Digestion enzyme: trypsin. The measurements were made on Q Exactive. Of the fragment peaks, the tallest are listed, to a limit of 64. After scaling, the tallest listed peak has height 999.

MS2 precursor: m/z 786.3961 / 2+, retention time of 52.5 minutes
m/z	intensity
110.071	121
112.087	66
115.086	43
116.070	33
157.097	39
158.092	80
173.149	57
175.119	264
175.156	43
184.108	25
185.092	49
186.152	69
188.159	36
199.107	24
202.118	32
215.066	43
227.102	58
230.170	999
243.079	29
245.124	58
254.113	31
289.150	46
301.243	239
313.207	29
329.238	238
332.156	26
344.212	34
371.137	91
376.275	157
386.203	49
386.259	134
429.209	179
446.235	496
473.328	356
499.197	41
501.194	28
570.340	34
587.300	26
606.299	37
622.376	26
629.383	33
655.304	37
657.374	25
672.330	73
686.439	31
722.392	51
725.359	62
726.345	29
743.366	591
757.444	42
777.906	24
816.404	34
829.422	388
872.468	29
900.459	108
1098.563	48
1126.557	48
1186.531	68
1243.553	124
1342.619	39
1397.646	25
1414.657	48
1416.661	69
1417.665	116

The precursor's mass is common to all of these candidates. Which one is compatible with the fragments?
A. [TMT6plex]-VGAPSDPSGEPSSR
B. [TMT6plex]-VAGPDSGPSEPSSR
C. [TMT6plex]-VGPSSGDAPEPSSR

Pick C, [TMT6plex]-VGPSSGDAPEPSSR. Matches among the b and y ions: 7 for A, 5 for B and 13 for C.

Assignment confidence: confident
Peaks accounted for:
imm R-NH3	112.087
internal PS-CO	157.097
y1-NH3	158.092
y1	175.119
internal PS	185.092
internal PE-CO	199.107
internal PE	227.102
whole tag	230.170
y2-NH3	245.124
a1	301.243
b1	329.238
y3-NH3	332.156
b2	386.259
y4-NH3	429.209
y4	446.235
b4	570.340
a5	629.383
y6-NH3	655.304
b5	657.374
y6	672.330
y7-H2O	725.359
y7-NH3	726.345
y7	743.366
b7	829.422
a8	872.468
b8	900.459
a10	1098.563
b10	1126.557
y12	1186.531
y13	1243.553